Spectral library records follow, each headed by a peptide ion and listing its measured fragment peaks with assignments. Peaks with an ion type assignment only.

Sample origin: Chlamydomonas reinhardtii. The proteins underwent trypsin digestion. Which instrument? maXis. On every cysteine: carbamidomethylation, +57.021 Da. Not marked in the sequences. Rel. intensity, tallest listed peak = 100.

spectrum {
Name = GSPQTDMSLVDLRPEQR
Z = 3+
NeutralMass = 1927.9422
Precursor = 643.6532
• 175.121/22 (y1)
• 303.177/26 (y2)
• 399.731/100 (y6^2)
• 471.220/17 (b5)
• 482.271/21 (int DLRP)
• 529.277/37 (y4)
• 595.636/75 (y15^3)
• 606.838/25 (y10^2)
• 637.982/14 (parent-NH3^3)
• 672.350/29 (y11^2)
• 729.875/31 (y12^2)
• 771.389/16 (y13-H2O^2)
• 780.389/40 (y13^2)
• 780.892/68 (y13^2 isotope)
• 781.437/18 (y6-NH3)
• 896.467/20 (y7-NH3)
}
Conf.: 99%

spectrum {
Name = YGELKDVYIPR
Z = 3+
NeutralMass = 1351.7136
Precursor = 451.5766
• 136.077/100 (imm(Y))
• 159.077/9 (int GE-CO)
• 175.120/39 (y1)
• 187.071/20 (int GE)
• 193.100/12 (a2)
• 221.091/14 (b2)
• 242.185/14 (int LK)
• 255.144/34 (y2-NH3)
• 272.171/77 (y2)
• 322.140/7 (a3)
• 357.213/5 (int LKD)
• 368.229/10 (y3-NH3)
• 385.254/24 (y3)
• 502.304/7 (y8^2)
• 548.315/73 (y4)
• 595.329/23 (y10^2)
• 647.388/29 (y5)
• 689.319/5 (b6-NH3)
• 762.414/60 (y6)
• 890.495/7 (y7)
• 968.483/5 (b8)
}
Conf.: 99%

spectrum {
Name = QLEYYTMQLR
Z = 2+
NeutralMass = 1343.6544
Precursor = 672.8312
• 136.075/58 (imm(Y))
• 175.118/38 (y1)
• 214.156/76 (a2)
• 224.140/46 (b2-H2O)
• 225.122/50 (b2-NH3)
• 242.148/41 (b2)
• 353.181/28 (b3-H2O)
• 354.160/28 (b3-NH3)
• 361.152/26 (int TMQ)
• 416.257/38 (y3)
• 516.238/21 (b4-H2O)
• 648.347/100 (y5)
• 663.822/30 (parent-H2O^2)
• 794.375/27 (y6-NH3)
• 974.471/80 (y7)
• 1103.513/67 (y8)
}
Conf.: 99%

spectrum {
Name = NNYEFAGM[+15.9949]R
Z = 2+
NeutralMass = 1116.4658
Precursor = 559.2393
• 136.076/47 (imm(Y))
• 158.093/36 (y1-NH3)
• 175.119/74 (y1)
• 212.065/55 (b2-NH3)
• 229.093/100 (b2)
• 276.132/15 (int FAG)
• 299.141/19 (y5^2)
• 315.175/22 (y3-CH4SO)
• 379.174/40 (y3)
• 392.154/27 (b3)
• 450.213/14 (y4)
• 597.280/49 (y5)
• 662.329/67 (y6-CH4SO)
• 708.313/32 (y6-H2O)
• 709.292/18 (y6-NH3)
• 726.323/52 (y6)
• 825.390/48 (y7-CH4SO)
}
Conf.: 99%